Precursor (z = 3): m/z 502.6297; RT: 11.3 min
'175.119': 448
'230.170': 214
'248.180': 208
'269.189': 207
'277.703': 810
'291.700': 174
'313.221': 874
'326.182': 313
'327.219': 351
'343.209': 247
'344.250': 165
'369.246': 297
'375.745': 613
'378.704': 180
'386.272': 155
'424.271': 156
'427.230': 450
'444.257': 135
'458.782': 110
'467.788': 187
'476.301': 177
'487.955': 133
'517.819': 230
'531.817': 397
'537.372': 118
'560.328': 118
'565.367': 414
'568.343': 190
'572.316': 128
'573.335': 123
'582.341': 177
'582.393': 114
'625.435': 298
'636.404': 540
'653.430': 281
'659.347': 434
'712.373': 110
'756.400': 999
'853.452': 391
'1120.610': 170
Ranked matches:
  [+229.1629]-RPVAPPSQTPAR | very strong
Molecular formula: C63[13C]4H113N20[15N]O18
Error: -0.3 ppm
Intensity explained: 69%
Order not fixed by the main ion series: P2-V3, P10-A11
What each peak is:
756.40,y7
375.75,b5^2
636.40,b4-NH3
427.23,y8^2
175.12,y1
659.35,y6
565.37,b3-NH3
531.82,b8^2
853.45,y8
327.22,b4^2
326.18,y3-NH3
625.44,a4
653.43,b4
343.21,y3
230.17,cleaved tag
467.79,b7^2
378.70,y7^2
582.34,b9^2
291.70,b3^2
1120.61,y11
424.27,b6^2
386.27,b1
444.26,y4
572.32,y5
573.34,b9-H2O^2
582.39,b3
458.78,b7-H2O^2

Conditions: The material is from Rattus norvegicus. Recorded for this sample: material: whole brain. The protease used was trypsin. Instrument: Orbitrap Fusion (fragmentation by HCD).